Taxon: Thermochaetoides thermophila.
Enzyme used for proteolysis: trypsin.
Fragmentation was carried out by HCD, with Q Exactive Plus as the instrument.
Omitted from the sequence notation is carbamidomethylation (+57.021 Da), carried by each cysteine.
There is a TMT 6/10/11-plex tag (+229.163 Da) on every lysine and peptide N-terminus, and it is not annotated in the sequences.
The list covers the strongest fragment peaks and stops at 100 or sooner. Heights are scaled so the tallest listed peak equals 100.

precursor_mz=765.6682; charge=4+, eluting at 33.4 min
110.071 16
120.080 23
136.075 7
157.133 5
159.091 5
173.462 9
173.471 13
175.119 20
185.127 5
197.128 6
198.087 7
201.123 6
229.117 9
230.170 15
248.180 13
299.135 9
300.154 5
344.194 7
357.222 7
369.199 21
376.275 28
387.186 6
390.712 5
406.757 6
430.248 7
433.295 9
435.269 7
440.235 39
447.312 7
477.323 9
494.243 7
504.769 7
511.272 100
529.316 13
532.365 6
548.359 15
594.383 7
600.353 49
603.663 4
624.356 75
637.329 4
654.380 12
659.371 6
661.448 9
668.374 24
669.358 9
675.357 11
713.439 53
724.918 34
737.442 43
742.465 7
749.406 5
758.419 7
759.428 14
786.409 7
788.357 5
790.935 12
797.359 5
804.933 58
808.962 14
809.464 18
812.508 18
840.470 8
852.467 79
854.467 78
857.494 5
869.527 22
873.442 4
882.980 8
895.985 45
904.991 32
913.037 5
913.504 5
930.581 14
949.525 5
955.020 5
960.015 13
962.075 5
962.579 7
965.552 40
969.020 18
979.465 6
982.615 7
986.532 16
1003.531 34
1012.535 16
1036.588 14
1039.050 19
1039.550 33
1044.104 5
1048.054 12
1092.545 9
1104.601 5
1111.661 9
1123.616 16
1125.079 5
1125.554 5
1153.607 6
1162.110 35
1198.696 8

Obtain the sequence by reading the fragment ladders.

From precursor m/z 765.6682 and charge 4+, the neutral mass comes to 3058.644 Da.

y ladder from the C-terminus, baseline water + proton = 19.018:
y1 175.119: +156.101 = R
y3 369.199: +194.080 = maybe G + H; order not shown
y4 440.235: +71.036 = A
y5 511.272: +71.037 = A
y6 624.356: +113.084 = L/I
y7 737.442: +113.086 = L/I
y8 852.467: +115.025 = D
y9 965.552: +113.085 = L/I
y10 1036.588: +71.036 = A
y11 1123.616: +87.028 = S
From the final y ion to the whole peptide (MH+): 1936.03 = a gap, left open

b ions: N-terminus first, starting mass one proton (1.007):
b2 430.248: +429.241 = maybe A + E, after taking off the terminal +229.16; order not shown
b3 529.316: +99.068 = V
b4 600.353: +71.037 = A
b5 713.439: +113.086 = L/I
b6 812.508: +99.069 = V
b7 869.527: +57.019 = G
b8 982.615: +113.088 = L/I
b9 1111.661: +129.046 = E
b10 1198.696: +87.035 = S

Given the precursor mass, the b ion at 1198.696 and the y ion at 1123.616 break bonds that are 738.35 apart: a gap, left open

Together the steps give {429.241}VALVGLES{738.35}SALDLLAA{194.080}R, with each open stretch written as its mass. Mass does not tell L from I, so L stands for either.

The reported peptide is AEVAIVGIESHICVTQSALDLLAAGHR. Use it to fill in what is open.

Gap 429.241 -> (+229.16)-AE (429.243)
Gap 738.35 -> HIC(+57.02)VTQ (738.348)
Gap 194.080 -> GH (194.080)
Its calculated mass is 3058.644 Da, and the precursor gives 3058.644.

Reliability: high
Labelled peaks: 175.119 [y1]; 369.199 [y3]; 440.235 [y4]; 511.272 [y5]; 624.356 [y6]; 737.442 [y7]; 852.467 [y8]; 965.552 [y9]; 1036.588 [y10]; 1123.616 [y11]; 430.248 [b2]; 529.316 [b3]; 600.353 [b4]; 713.439 [b5]; 812.508 [b6]; 869.527 [b7]; 982.615 [b8]; 1111.661 [b9]; 1198.696 [b10]; 668.374 [b11²⁺]; 724.918 [b12²⁺]; 804.933 [b13²⁺]; 854.467 [b14²⁺]; 904.991 [b15²⁺]; 969.020 [b16²⁺]; 1012.535 [b17²⁺]; 1048.054 [b18²⁺]; 1104.601 [b19²⁺]; 1162.110 [b20²⁺]; 494.243 [y5-NH3]; 659.371 [b11-H2O²⁺]; 895.985 [b15-H2O²⁺]; 960.015 [b16-H2O²⁺]; 1003.531 [b17-H2O²⁺]; 1039.050 [b18-H2O²⁺]; 1039.550 [b18-NH3²⁺]; 1153.607 [b20-NH3²⁺]; 157.133 [internal-AI-CO]; 185.127 [internal-AI]; 201.123 [internal-VT]; 229.117 [internal-EV]; 300.154 [internal-EVA]; 387.186 [internal-GIES]; 110.071 [imm. H]; 230.170 [tag ion]